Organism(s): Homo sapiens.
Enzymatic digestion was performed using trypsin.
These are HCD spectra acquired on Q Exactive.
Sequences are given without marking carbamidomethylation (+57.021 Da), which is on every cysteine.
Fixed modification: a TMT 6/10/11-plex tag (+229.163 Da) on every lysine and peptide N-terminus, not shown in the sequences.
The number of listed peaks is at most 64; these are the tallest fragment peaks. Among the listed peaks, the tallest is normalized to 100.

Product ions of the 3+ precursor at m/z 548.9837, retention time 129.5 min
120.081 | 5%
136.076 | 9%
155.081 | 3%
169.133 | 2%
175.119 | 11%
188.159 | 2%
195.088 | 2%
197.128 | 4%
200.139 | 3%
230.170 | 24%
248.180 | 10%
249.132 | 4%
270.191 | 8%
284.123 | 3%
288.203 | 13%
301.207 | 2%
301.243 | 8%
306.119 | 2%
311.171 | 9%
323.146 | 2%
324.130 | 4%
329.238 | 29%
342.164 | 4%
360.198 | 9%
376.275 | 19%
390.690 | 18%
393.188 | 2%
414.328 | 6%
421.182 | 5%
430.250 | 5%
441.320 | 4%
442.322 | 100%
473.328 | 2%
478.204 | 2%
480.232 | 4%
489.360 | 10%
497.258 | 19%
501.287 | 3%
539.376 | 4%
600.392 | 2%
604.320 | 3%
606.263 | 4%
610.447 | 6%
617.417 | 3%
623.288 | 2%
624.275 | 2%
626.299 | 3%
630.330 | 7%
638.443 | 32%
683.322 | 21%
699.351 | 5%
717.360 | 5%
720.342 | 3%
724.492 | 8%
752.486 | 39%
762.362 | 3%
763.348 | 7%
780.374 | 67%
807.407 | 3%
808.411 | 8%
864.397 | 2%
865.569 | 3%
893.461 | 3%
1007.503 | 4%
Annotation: internal PG (155.08); internal PV-28 (169.13); y1 (175.12); internal HG (195.09); internal PV (197.13); intact tag (230.17); y4^2 (249.13); internal PGE (284.12); a1 (301.24); internal GEH-18 (306.12); internal PVN (311.17); internal HGQ (323.15); internal GEH (324.13); b1 (329.24); y6^2 (342.16); y3 (360.20); y7^2 (390.69); a2 (414.33); internal PGEH (421.18); b2 (442.32); internal PGEHG (478.20); y4-17 (480.23); y4 (497.26); b3 (539.38); internal PGEHGQ (606.26); a4 (610.45); y5 (626.30); b4 (638.44); y6 (683.32); a5 (724.49); b5 (752.49); y7-18 (762.36); y7-17 (763.35); y7 (780.37); b6 (865.57); y8 (893.46); y9 (1007.50)
Potential peptides:
* VIPVNLPGEHGQR (confidence 99%)
Modifications: only the fixed ones; Precursor error: -1.1 ppm; Intensity explained: 77%; Bond coverage: 11 of 12; Protein: Fibronectin (FN1, P02751); Position in protein: 941-953; Organism: Homo sapiens; Neutral mass: 1643.929 Da; Termini: one end was not made by the enzyme